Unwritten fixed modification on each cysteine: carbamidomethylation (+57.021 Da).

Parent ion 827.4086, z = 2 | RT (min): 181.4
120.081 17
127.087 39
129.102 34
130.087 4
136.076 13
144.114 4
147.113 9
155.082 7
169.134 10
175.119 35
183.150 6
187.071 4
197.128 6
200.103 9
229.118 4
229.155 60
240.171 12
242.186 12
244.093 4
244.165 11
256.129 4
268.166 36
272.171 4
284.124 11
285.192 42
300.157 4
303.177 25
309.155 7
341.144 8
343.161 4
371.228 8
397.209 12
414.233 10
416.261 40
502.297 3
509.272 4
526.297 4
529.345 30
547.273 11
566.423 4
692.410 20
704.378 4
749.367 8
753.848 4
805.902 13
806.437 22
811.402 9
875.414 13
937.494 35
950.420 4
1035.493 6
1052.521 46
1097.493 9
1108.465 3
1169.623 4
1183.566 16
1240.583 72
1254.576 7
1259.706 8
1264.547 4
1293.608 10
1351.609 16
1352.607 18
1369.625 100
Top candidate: (+43.01)-IKEGMDMNYIIQR
Probability correct: 99%
Modifications: carbamylation on the N-terminus | Theoretical neutral mass: 1652.8014 Da | Mass error: +0.7 ppm | Protein match: SAP30-binding protein (SAP30BP, Q9UHR5) | Position in protein: 143-155 | Organism: Homo sapiens | Observed mass: 1652.803 Da | Order not fixed by the main ion series: M7-N8
Annotated peaks:
129.102 a1
136.076 immonium Y
175.119 y1
187.071 internal EG
268.166 b2-NH3
285.192 b2
303.177 y2
397.209 b3-NH3
414.233 b3
416.261 y3
529.345 y4
692.410 y5
749.367 y12(2+)
937.494 y7
1035.493 y8-NH3
1052.521 y8
1183.566 y9
1240.583 y10
1351.609 y11-H2O
1352.607 y11-NH3
1369.625 y11

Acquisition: Source species: Homo sapiens. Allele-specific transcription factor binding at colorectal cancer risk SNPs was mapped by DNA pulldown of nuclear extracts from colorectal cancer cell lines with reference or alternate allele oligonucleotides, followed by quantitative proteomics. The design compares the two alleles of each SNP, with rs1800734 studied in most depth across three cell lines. Recorded for this sample: strain: LoVo. The digestion used trypsin. The fragmentation method was HCD.